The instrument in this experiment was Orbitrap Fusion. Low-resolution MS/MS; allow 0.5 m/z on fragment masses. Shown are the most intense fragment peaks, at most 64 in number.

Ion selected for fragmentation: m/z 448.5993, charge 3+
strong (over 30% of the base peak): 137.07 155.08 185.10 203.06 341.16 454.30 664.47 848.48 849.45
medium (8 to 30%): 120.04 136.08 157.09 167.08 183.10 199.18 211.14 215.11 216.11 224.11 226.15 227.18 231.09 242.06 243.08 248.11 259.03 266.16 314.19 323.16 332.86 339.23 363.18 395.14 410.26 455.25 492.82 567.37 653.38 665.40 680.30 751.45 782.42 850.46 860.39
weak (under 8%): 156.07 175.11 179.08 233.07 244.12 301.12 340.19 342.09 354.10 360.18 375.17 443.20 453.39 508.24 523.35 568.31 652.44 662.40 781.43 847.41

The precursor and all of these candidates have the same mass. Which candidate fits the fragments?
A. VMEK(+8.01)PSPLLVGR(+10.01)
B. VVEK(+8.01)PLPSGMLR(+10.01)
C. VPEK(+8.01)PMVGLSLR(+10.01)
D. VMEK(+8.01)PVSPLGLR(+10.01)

A
Number of matched b and y ions: 14 for A, 6 for B, 3 for C and 8 for D.

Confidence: 0.99
Labelled peaks: y8+ 848.48; y4+ 454.30; y3+ 341.16; y8+ iso1 849.45; y1+ 185.10; a2+ 203.06; y6+ 664.47; y2+ 242.06; y5+ 567.37; y7+ 751.45; y6++ 332.86; y1-H2O+ 167.08; y4+ iso1 455.25; b6+ 680.30; y2-H2O+ 224.11; b2+ 231.09; y9++ 492.82; y6+ iso1 665.40; b6-H2O+ 662.40; b3+ 360.18; y5+ iso1 568.31